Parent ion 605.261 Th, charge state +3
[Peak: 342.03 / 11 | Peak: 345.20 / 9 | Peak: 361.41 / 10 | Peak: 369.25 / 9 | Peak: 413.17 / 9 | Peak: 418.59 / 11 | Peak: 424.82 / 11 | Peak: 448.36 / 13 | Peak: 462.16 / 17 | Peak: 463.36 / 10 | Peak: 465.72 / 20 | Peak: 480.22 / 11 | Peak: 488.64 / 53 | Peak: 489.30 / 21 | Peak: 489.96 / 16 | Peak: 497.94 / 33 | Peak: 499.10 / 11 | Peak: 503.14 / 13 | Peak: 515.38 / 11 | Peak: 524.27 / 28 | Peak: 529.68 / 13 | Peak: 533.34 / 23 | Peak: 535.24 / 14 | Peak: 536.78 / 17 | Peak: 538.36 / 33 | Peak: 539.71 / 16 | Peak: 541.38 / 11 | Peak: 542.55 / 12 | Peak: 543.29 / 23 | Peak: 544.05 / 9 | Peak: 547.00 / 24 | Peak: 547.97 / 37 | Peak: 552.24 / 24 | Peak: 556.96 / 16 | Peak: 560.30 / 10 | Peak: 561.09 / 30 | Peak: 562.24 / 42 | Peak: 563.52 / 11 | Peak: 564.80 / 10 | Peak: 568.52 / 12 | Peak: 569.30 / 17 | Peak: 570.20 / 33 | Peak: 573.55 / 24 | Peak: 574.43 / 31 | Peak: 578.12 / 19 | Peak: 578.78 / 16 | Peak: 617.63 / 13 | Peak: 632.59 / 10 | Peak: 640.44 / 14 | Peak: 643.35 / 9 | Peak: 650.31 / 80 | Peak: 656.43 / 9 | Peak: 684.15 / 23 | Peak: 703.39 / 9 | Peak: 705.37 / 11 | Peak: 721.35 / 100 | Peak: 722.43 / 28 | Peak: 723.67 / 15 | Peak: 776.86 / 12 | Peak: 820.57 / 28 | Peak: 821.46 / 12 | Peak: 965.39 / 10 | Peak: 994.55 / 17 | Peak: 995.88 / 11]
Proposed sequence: MGEKGEGM(ox)SAVADSGESR (prob. 75%); else M(ox)GEKGEGMSAVADSGESR (prob. 20%)
Same sequence; the site is what is uncertain.
Protein match: Uncharacterized protein (CFC21_095319, A0A9R1LQ49) | Observed mass: 1812.761 Da
Interpreted peaks for the leading candidate: 448.36 -> y(4); 535.24 -> y(5); 650.31 -> y(6); 721.35 -> y(7); 489.96 -> y(10)(2+); 563.52 -> y(11)(2+); 656.43 -> y(13)(2+); 462.16 -> b(9)(2+); 994.55 -> b(10); 497.94 -> b(10)(2+); 640.44 -> b(13)(2+); 684.15 -> b(14)(2+); 776.86 -> b(16)(2+); 538.36 -> b(11)-18(2+); 703.39 -> y(7)-18 or b(15)-18(2+); 820.57 -> y(8) or b(17)(2+); 722.43 -> y(7) isotope

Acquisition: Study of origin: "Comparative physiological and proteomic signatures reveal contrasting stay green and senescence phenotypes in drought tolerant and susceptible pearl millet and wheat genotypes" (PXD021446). Organisms in this study: Triticum aestivum and [Pennisetum] glaucum subsp. monodii. Comparative physiological and proteomic study of drought stress responses in drought-tolerant and susceptible genotypes of pearl millet (843-22B, ICTP8203) and wheat (White Fife, TRI 5630). Roots, leaves and seeds were collected from well-watered control and drought-stressed plants with four biological replicates per condition to define stay-green and senescence proteome signatures. Recorded for this sample: extract: total protein, SDS-PAGE pre-fractionated, in-gel tryptic digest. The protein sample was treated with trypsin for digestion. Instrument used: LTQ Orbitrap Elite. Fragmentation used: CID. Fragment tolerance: 0.5 m/z.